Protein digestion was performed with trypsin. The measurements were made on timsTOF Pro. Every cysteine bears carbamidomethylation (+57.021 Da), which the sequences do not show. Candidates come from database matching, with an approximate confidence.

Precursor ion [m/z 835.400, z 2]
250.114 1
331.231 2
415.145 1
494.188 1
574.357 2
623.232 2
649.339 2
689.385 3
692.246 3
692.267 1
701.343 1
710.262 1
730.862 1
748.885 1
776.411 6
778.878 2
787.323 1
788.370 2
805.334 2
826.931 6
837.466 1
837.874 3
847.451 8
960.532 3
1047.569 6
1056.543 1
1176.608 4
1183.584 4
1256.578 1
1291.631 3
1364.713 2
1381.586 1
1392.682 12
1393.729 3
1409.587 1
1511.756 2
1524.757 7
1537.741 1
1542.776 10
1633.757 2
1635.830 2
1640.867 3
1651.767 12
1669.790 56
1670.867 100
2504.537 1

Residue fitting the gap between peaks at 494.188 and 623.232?
They sit 129.044 apart, and that matches glutamate (E) (residue mass 129.043).

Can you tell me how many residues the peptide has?
Peptide length = 15 residues.

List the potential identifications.
NYTDESIASDKDAIK - very strong

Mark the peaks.
- 1669.790: precursor
- 1392.682: y13
- 847.451: y8
- 776.411: y7
- 1047.569: y10
- 1176.608: y11
- 1291.631: y12
- 689.385: y6
- 692.246: b6-H2O
- 960.532: y9
- 623.232: b5
- 331.231: y3
- 805.334: b7-H2O
- 574.357: y5
- 710.262: b6
- 1537.741: y14-H2O
- 494.188: b4
- 250.114: a2